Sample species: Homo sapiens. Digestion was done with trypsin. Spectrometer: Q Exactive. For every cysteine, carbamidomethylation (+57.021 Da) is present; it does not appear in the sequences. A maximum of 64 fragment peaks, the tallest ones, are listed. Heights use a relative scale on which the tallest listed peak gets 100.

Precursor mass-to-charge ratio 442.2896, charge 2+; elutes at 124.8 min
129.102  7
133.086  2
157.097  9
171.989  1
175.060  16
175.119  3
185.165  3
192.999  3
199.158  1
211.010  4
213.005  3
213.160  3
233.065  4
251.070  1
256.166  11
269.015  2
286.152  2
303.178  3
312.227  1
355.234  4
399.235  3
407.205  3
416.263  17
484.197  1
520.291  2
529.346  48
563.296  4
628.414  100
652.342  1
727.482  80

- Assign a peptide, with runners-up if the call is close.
  1. (+43.01)-IVVLLQR (confidence 85%)

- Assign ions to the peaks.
  628.414 is y5 | 727.482 is y6 | 529.346 is y4 | 416.263 is y3 | 256.166 is b2 | 157.097 is b1 | 129.102 is a1 | 355.234 is b3 | 303.178 is y2 | 185.165 is internal-VL-CO | 399.235 is y3-NH3 | 175.119 is y1 | 213.160 is internal-VL | 286.152 is y2-NH3 | 312.227 is internal-VVL

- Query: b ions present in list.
  b1, b2 and b3.

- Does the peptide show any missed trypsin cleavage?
  Missed sites: 0.

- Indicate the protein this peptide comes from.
  Proteasome activator complex subunit 1 (PSME1, Q06323), residues 110 to 116.

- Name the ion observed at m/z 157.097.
  The peak at m/z 157.097 is the ion b1, which here means the first residue (I), charge 1+.